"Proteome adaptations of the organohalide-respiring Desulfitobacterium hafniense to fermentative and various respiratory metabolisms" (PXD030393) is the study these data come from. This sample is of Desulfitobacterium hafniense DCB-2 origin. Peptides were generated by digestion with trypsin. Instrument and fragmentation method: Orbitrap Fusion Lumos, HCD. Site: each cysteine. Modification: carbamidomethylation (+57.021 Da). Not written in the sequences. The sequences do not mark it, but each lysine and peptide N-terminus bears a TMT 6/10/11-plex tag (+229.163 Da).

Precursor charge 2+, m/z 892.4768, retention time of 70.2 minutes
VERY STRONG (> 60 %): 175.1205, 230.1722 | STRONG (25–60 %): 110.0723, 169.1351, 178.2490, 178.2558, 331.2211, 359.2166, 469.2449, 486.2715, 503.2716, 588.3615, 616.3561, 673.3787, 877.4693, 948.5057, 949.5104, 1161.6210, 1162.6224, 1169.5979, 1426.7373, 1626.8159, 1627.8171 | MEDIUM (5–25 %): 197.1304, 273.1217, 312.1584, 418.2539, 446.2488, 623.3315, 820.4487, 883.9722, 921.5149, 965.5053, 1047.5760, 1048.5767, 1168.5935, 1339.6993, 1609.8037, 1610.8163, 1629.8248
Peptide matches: {"ESGIGFGAVNHPVDR": "almost certain, 99%"}
Mods: only the fixed ones; Chemical formula: C75[13C]4H123N22[15N]O24; Calculated mass: 1782.9216 Da; Mass error: +9.8 ppm; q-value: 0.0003; Protein match: Anaerobic ribonucleoside-triphosphate reductase (Dhaf_0351, B8G1P5); Protein positions: 704-718; Taxon: Desulfitobacterium hafniense; Observed mass: 1782.939 Da
Fragment ions: 175.1205 y1, 486.2715 y4, 623.3315 y5, 1168.5935 y11, 359.2166 b1, 446.2488 b2, 503.2716 b3, 616.3561 b4, 673.3787 b5, 820.4487 b6, 877.4693 b7, 948.5057 b8, 1047.5760 b9, 1161.6210 b10, 273.1217 y2-17, 469.2449 y4-17, 331.2211 a1, 418.2539 a2, 588.3615 a4, 169.1351 int. PV-28, 197.1304 int. PV, 312.1584 int. PVD, 110.0723 immonium H, 230.1722 tag ion, 949.5104 b8 13C